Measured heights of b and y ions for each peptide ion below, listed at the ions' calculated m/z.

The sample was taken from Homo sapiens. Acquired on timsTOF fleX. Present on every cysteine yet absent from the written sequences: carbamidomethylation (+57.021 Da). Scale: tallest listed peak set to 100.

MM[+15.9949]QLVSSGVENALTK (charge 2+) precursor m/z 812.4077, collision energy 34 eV
(279.083, 63) <b2>|(407.142, 47) <b3>|(432.282, 55) <y4>|(520.226, 21) <b4>|(546.325, 45) <y5>|
(619.294, 53) <b5>|(675.367, 46) <y6>|(706.326, 26) <b6>|(793.358, 49) <b7>|(831.457, 37) <y8>|
(918.489, 19) <y9>|(949.448, 50) <b9>|(1005.521, 100) <y10>|(1104.589, 38) <y11>|(1217.674, 29) <y12>|
(1345.732, 8) <y13>|(1376.655, 54) <b13>

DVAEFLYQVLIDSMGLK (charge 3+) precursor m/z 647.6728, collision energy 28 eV
(448.259, 56) <y4>|(535.291, 100) <y5>|(650.318, 36) <y6>|(675.335, 13) <b6>|(763.402, 24) <y7>|
(763.918, 59) <y13(2+)>|(838.398, 39) <b7>|(876.486, 41) <y8>|(966.457, 40) <b8>|(975.554, 41) <y9>

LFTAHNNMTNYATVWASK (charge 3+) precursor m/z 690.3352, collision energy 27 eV
(261.160, 24) <b2>|(305.182, 73) <y3>|(362.207, 50) <b3>|(465.219, 82) <b8(2+)>|(491.261, 56) <y4>|
(515.742, 47) <b9(2+)>|(572.764, 75) <b10(2+)>|(590.330, 88) <y5>|(654.296, 70) <b11(2+)>|(684.346, 59) <b6>|
(689.814, 82) <b12(2+)>|(691.377, 100) <y6>|(740.338, 75) <b13(2+)>|(762.414, 44) <y7>|(798.389, 43) <b7>|
(854.399, 46) <y15(2+)>|(904.923, 64) <y16(2+)>|(925.478, 56) <y8>|(929.430, 51) <b8>|(978.457, 64) <y17(2+)>|
(1030.477, 41) <b9>|(1039.521, 28) <y9>|(1140.568, 32) <y10>|(1144.520, 47) <b10>|(1307.584, 8) <b11>